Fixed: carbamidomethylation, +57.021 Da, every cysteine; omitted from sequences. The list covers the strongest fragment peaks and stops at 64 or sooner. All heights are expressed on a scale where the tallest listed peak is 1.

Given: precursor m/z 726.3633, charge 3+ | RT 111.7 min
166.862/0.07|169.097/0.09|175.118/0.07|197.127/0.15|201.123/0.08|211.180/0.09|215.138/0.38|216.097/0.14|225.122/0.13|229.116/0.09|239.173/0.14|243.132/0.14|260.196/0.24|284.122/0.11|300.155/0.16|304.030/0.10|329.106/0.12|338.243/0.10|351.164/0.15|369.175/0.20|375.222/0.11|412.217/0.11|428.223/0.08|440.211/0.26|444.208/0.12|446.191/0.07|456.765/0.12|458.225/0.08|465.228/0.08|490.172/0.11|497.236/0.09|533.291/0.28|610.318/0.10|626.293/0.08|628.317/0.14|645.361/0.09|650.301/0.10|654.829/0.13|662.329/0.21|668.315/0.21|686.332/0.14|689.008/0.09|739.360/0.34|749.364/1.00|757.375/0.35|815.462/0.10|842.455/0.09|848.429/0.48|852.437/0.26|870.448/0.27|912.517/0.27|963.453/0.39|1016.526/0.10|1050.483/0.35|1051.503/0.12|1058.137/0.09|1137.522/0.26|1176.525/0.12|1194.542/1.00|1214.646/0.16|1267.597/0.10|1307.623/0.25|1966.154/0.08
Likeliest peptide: ELSGALDALLGSSDVSESADIK
Confidence: 0.99
Modifications: none
Mass error: -3.0 ppm
Matched intensity: 68%
Backbone bonds with an ion: 15 of 21
Residues the ladder does not order: E1-L2, S3-A5, L6-D7, S18-A19, I21-K22
Assignments:
internal LS	201.12
a2	215.14
internal SGA	216.10
b2-H2O	225.12
internal LD	229.12
b2	243.13
y2	260.20
internal ALD	300.16
b4-H2O	369.18
y3	375.22
b5-H2O	440.21
b5	458.23
y5	533.29
y6	662.33
b7-H2O	668.32
b7	686.33
b8-H2O	739.36
y7	749.36
b8	757.38
a9	842.46
y8	848.43
b9-H2O	852.44
b9	870.45
y9	963.45
y10	1050.48
y11	1137.52
y12-H2O	1176.53
y12	1194.54
y13	1307.62

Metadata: Sample conditions: organism: Loripes orbiculatus with symbionts (Candidatus Thiodiazotropha taylori, Shewanella sp.); material: gill tissue; setting: intertidal seagrass sediment. The proteins were cleaved with trypsin. Acquisition details: instrument Q Exactive HF, fragmentation HCD.